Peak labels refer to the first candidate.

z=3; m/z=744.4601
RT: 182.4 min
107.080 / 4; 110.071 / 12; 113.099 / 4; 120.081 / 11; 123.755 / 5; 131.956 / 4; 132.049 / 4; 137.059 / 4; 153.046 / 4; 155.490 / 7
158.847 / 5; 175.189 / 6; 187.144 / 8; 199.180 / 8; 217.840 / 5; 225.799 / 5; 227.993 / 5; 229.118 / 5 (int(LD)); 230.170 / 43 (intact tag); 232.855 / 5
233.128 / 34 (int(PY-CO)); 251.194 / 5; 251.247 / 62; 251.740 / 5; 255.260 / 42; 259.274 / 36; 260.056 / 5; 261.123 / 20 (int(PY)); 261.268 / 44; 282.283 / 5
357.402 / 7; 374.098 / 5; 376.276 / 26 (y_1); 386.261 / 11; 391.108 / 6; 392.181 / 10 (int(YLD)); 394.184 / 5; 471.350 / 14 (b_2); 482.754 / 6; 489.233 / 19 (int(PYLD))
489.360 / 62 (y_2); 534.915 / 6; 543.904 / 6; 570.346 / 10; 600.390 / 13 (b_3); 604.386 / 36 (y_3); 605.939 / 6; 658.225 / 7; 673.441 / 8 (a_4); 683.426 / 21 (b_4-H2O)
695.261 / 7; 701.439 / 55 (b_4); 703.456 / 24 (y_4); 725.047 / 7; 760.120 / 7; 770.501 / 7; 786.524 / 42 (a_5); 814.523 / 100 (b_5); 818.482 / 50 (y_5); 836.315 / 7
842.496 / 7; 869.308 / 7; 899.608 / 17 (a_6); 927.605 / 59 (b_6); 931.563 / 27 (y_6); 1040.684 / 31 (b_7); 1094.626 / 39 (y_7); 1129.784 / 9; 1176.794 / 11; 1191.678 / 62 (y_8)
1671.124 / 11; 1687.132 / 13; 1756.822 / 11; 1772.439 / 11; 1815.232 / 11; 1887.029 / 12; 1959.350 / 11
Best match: IK[+229.1629]ETLILPYLDVDLK[+229.1629], probability 99%
Molecular formula: C100[13C]8H181N19[15N]2O28
Theoretical neutral mass: 2230.3594 Da
Precursor mass error: -0.4 ppm
Matched intensity: 61%
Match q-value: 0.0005
Measured neutral mass: 2230.358 Da

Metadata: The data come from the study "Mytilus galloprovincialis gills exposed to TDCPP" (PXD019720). Material from Mytilus galloprovincialis was analysed. Experimental condition: run type: fraction series; material: gills; mixed conditions: control, solvent control (acetone) and TDCPP 10 µg/L at 7 and 28 days; extract: high pH reversed-phase peptide fraction; fraction: fraction 6. Peptides were generated by digestion with trypsin. The data come from LTQ Orbitrap Elite.